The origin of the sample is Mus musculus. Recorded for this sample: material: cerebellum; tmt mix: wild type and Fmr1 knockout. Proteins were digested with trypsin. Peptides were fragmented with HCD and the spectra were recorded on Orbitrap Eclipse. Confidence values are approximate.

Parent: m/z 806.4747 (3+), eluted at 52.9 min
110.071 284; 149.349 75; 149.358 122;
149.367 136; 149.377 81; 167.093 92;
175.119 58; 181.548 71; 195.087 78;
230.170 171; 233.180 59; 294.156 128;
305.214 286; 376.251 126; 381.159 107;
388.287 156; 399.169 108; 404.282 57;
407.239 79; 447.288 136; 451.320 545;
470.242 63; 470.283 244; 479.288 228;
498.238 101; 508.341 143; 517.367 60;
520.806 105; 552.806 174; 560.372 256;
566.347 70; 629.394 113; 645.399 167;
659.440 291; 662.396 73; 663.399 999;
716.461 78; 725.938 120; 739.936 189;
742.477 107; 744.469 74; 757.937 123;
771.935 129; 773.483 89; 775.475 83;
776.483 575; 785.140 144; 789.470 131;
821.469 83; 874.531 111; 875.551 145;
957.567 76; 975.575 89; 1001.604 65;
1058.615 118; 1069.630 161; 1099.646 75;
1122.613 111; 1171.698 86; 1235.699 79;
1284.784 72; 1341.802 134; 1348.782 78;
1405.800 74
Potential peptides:
1) (+304.21)-AALVGGTTM(+15.99)IIGHVLPDK(+304.21), probability 99%
PTMs: a TMTpro tag on the N-terminus, oxidation on M9 and a TMTpro tag on K18 | Elemental formula: C96[13C]14H187N23[15N]4O30S | Theoretical neutral mass: 2416.4009 Da | Precursor mass error: +0.6 ppm | Intensity explained: 61% | Bond coverage: 17 of 17 | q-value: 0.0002 | Organism: Mus musculus | Precursor neutral mass: 2416.402 Da
Fragment matches: 451.320: y1 | 566.347: y2 | 663.399: y3 | 776.483: y4 | 875.551: y5 | 1069.630: y7 | 376.251: b1 | 447.288: b2 | 560.372: b3 | 659.440: b4 | 716.461: b5 | 773.483: b6 | 874.531: b7 | 975.575: b8 | 1122.613: b9 | 1235.699: b10 | 1348.782: b11 | 1405.800: b12 | 771.935: b13++ | 821.469: b14++ | 957.567: b8-H2O | 1058.615: b9-CH4SO | 1171.698: b10-CH4SO | 1284.784: b11-CH4SO | 1341.802: b12-CH4SO | 785.140: p-CH4SO+++ | 167.093: int GH-CO | 195.087: int GH | 294.156: int GHV | 407.239: int IGHV | 110.071: imm H | 305.214: cleaved tag